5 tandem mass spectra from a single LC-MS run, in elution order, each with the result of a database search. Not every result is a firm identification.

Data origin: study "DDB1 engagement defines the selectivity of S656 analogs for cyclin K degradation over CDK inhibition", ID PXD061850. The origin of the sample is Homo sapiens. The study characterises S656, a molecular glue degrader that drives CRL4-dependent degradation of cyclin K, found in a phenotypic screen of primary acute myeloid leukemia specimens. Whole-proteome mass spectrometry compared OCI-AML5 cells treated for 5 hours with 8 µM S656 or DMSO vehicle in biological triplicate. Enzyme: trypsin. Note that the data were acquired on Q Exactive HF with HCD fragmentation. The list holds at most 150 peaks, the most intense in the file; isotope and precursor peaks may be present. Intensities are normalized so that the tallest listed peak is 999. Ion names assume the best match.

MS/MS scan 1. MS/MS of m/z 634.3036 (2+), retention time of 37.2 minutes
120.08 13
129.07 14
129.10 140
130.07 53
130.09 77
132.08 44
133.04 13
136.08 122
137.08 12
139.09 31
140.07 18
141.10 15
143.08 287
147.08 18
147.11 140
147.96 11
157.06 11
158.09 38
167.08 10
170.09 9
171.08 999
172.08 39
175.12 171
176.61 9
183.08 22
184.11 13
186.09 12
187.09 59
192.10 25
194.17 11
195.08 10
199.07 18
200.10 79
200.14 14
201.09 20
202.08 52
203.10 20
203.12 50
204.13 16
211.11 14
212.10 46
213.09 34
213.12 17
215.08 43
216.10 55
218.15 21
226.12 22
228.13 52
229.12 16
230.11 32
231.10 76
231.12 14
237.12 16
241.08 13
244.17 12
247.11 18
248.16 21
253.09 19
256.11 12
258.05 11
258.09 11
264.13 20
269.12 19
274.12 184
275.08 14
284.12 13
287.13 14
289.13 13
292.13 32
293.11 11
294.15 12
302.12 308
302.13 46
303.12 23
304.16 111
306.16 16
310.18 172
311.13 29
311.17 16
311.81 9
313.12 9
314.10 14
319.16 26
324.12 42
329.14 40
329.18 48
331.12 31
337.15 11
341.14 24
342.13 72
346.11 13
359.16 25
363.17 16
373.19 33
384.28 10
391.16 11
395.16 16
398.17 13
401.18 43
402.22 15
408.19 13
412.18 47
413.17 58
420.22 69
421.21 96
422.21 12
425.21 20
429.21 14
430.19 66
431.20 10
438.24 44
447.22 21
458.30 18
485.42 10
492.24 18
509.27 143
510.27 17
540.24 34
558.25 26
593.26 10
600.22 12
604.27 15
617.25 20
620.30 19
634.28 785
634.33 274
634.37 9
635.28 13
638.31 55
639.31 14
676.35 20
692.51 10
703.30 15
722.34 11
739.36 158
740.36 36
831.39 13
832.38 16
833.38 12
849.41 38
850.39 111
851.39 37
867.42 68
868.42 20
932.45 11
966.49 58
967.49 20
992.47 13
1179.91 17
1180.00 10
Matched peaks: y1-H2O 129.10, y1-NH3 130.09, immonium Y 136.08, immonium Y iso1 137.08, a2 143.08, y1 147.11, b2 171.08, b2 iso1 172.08, EA-H2O internal 183.08, AQ internal 200.10, VQ-CO internal 200.14, EA internal 201.09, TE-CO internal 203.10, MV-CO internal 203.12, QT-H2O internal 212.10, TE-H2O internal 213.09, VQ internal 228.13, QT internal 230.11, TE internal 231.10, MV internal 231.12, QY-CO internal 264.13, a3 274.12, TEA-H2O internal 284.12, QY internal 292.13, b3 302.12, TEA internal 302.13, b3 iso1 303.12, y2 310.18, EAQ-H2O internal 311.13, VQT-H2O internal 311.17, EAQ internal 329.14, VQT internal 329.18, QTE-H2O internal 341.14, QTE internal 359.16, AQY internal 363.17, a4 373.19, b4 401.18, y3-H2O 420.22, y3-NH3 421.21, y3-NH3 iso1 422.21, y7-H2O 2+ 425.21, QTEA internal 430.19, QTEA internal iso1 431.20, y3 438.24, y4-NH3 492.24, y4 509.27, y4 iso1 510.27, y5-H2O 620.30, y5 638.31, y5 iso1 639.31, y6-NH3 722.34, y6 739.36, y6 iso1 740.36, y7-H2O 849.41, y7-NH3 850.39, y7-NH3 iso1 851.39, y7 867.42, y7 iso1 868.42, y8 966.49, y8 iso1 967.49
Rank 1: (+26.02)-SGMVQTEAQYK
Confidence: 0.85

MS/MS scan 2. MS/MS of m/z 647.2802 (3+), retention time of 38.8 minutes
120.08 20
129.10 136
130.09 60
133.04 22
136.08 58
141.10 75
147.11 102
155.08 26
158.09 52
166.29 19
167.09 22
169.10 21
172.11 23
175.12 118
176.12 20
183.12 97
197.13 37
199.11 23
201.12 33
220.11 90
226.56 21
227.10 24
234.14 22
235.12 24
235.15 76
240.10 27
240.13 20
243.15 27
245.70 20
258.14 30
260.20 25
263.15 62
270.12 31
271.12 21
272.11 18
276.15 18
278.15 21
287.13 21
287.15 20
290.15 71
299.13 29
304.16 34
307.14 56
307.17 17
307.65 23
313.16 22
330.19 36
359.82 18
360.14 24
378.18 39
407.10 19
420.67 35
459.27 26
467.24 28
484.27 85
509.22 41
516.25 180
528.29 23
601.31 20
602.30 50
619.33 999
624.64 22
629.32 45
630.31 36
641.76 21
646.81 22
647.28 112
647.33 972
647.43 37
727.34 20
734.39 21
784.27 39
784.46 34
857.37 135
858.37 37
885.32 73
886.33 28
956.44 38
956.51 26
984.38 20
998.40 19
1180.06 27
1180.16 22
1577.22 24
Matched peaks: -
Rank 1: not identified

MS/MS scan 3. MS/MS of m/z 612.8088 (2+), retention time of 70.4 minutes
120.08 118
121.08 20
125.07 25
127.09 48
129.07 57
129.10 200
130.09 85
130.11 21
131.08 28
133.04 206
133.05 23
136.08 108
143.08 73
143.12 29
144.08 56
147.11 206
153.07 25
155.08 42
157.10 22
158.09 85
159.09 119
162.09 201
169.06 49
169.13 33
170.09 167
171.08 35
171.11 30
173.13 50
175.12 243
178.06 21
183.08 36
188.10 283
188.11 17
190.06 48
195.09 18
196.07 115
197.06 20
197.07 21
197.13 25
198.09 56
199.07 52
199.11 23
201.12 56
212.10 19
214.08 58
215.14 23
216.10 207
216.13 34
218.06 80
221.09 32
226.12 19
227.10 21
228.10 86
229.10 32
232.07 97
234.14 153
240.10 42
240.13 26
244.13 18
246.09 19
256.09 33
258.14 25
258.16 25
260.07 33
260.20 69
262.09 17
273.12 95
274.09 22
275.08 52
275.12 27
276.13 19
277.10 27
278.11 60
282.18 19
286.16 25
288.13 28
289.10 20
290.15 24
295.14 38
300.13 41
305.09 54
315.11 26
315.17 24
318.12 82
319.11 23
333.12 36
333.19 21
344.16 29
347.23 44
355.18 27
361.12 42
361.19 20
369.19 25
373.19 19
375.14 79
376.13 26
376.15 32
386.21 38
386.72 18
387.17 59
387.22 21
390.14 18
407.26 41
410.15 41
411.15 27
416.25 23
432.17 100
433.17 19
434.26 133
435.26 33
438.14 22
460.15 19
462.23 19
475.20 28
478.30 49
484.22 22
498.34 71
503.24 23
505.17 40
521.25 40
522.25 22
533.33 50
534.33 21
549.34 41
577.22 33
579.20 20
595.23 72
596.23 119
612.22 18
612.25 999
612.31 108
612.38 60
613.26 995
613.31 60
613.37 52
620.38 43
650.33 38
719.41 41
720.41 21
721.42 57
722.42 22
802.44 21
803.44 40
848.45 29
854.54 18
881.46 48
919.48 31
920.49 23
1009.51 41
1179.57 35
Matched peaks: immonium F 120.08, immonium F iso1 121.08, y1-H2O 129.10, y1-NH3 130.09, y1-H2O iso1 130.11, immonium C(cam) 133.04, y1 147.11, a2 188.10, b2-H2O 198.09, b2 216.10, TAA-H2O internal 226.12, TAA internal 244.13, y2 260.20, b3 273.12, GAC(+57.02) internal 289.10, AAF internal 290.15, AC(+57.02)T-H2O internal 315.11, TAAA internal 315.17, AC(+57.02)T internal 333.12, b4 344.16, AAAF internal 361.19, GAC(+57.02)T internal 390.14, y3 407.26, y4 478.30, y5 549.34, y6 620.38, y7 721.42, y7 iso1 722.42, y8 881.46, y10 1009.51
Rank 1: (+57.02)-SAGAC(+57.02)TAAAFLK
Confidence: 0.65

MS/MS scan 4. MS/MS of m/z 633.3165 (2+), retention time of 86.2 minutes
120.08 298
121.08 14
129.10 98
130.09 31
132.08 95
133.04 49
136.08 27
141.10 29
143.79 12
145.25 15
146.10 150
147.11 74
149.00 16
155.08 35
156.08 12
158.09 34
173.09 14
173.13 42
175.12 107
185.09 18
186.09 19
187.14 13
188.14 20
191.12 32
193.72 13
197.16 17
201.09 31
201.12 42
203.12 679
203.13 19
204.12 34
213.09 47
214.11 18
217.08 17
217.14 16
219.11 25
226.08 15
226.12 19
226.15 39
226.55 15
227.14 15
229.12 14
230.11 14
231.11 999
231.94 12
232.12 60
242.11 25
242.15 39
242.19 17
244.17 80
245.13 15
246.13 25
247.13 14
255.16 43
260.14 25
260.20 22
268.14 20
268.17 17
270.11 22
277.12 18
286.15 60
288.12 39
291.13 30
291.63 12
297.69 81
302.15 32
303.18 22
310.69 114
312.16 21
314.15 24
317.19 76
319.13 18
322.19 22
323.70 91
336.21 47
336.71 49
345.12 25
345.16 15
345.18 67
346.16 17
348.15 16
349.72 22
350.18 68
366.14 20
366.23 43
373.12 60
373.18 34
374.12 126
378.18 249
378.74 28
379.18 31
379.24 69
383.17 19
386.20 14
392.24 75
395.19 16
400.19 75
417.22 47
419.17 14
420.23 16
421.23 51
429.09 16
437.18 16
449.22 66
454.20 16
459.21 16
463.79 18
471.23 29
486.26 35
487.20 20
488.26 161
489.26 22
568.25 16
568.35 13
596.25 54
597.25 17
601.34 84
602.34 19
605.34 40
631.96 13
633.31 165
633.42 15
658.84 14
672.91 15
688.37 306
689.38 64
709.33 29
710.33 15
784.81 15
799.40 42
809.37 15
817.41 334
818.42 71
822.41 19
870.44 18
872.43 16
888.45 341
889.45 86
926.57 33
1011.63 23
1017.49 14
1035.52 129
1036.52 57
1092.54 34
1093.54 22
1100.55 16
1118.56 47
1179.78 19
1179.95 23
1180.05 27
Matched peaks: immonium F 120.08, immonium F iso1 121.08, a1 146.10, y1-NH3 158.09, AE-CO internal 173.09, SI-CO internal 173.13, y1 175.12, AN internal 186.09, FA-CO internal 191.12, AE internal 201.09, SI internal 201.12, a2 203.12, a2 iso1 204.12, ES internal 217.08, FA internal 219.11, b2 231.11, b2 iso1 232.12, AES-H2O internal 270.11, y2-NH3 286.15, AES internal 288.12, y2 303.18, ANQ internal 314.15, FAE internal 348.15, a3 350.18, b3 378.18, b3 iso1 379.18, SIAN internal 386.20, y3-NH3 400.19, y3 417.22, b4 449.22, y4-NH3 471.23, y4 488.26, y4 iso1 489.26, y5 601.34, y5 iso1 602.34, y6 688.37, y6 iso1 689.38, y7-H2O 799.40, y7 817.41, y7 iso1 818.42, y8-H2O 870.44, y8 888.45, y8 iso1 889.45, y9 1035.52, y9 iso1 1036.52, y10 1092.54, y10 iso1 1093.54
Rank 1: (+26.02)-FGFAESIANQR
Confidence: 0.85

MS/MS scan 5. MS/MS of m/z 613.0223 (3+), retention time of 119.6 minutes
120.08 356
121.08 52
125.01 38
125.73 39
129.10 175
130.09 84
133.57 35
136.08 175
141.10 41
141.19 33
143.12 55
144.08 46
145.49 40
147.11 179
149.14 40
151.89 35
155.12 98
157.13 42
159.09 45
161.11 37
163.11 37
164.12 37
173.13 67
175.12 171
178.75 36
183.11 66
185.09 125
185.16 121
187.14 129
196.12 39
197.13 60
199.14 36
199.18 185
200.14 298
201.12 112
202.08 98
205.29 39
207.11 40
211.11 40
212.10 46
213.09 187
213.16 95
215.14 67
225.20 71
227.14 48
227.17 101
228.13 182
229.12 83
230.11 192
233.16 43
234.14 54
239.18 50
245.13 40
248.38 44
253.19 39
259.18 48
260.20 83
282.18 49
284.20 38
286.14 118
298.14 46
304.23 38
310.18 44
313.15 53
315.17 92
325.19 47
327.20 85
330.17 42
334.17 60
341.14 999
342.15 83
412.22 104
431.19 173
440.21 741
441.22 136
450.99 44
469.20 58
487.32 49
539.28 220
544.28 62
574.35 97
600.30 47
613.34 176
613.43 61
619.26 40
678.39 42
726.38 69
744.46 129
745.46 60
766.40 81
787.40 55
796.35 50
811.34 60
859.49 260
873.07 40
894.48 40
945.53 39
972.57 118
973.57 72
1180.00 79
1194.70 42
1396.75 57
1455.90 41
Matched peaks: y1-H2O 129.10, y1-NH3 130.09, y1 147.11, a2 185.09, y3 2+ 187.14, b2 213.09, y2 260.20, LDG internal 286.14, a3 313.15, LSN internal 315.17, QVV internal 327.20, b3 341.14, b3 iso1 342.15, a4 412.22, b4 440.21, b4 iso1 441.22, y4 487.32, b5 539.28, y5 574.35, y7 744.46, y7 iso1 745.46, b7 766.40, y8 859.49, y9 972.57, y9 iso1 973.57
Rank 1: (+26.02)-DAQVVQVVLDGLSNILK
Confidence: 0.90